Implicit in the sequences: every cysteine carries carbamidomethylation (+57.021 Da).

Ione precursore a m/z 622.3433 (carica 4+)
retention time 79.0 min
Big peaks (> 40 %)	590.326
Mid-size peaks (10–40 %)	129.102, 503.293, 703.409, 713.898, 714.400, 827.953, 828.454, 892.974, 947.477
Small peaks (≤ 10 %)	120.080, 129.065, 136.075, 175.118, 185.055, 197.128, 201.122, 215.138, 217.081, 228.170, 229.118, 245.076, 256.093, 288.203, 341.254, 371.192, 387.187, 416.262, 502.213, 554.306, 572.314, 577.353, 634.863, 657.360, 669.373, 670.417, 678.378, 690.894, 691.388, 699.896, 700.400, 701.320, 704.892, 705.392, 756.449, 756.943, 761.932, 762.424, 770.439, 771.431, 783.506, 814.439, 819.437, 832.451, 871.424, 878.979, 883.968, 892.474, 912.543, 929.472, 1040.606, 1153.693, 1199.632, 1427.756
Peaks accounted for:
- y1, 175.118
- int LS, 201.122
- int DE-CO, 217.081
- b2, 228.170
- int LN(deam), 229.118
- int DE, 245.076
- y2, 288.203
- b3, 341.254
- int IEQ, 371.192
- int LN(deam)SA, 387.187
- y3, 416.262
- y4, 503.293
- y5-H2O, 572.314
- b10²⁺, 577.353
- y5, 590.326
- b11²⁺, 634.863
- b12-H2O²⁺, 669.373
- b6, 670.417
- b12²⁺, 678.378
- y6, 703.409
- b13-H2O²⁺, 704.892
- b13-H2O²⁺+i, 705.392
- b13²⁺, 713.898
- b13²⁺+i, 714.400
- b14-NH3²⁺, 761.932
- b14²⁺, 770.439
- b7, 783.506
- y7-H2O, 814.439
- b15-NH3²⁺, 819.437
- b15²⁺, 827.953
- b15²⁺+i, 828.454
- y7, 832.451
- b16-NH3²⁺, 883.968
- b16²⁺, 892.474
- b16²⁺+i, 892.974
- b8, 912.543
- y8-H2O, 929.472
- y8, 947.477
- b9, 1040.606
- b10, 1153.693
Candidates, best first:
* KVLSNKIEQLN(deam)SAIDEISSQLR (99%)
Modifications: deamidation on N11 | Elemental formula: C106H184N30O38 | Calculated monoisotopic mass: 2485.3388 Da | Precursor error: +2.1 ppm | Intensity explained: 85% | Backbone bonds with an ion: 18 of 21 | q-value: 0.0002 | Observed mass: 2485.344 Da | Residues the ladder does not order: K1-V2, S4-K6

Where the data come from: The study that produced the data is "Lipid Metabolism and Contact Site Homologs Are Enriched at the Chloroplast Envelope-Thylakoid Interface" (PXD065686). Organism(s): Lathyrus oleraceus. Conditions of this sample: material: chloroplast membrane fraction; extract: sucrose gradient membrane fraction, in-gel tryptic digest. Digested with trypsin. Instrument: Orbitrap Eclipse.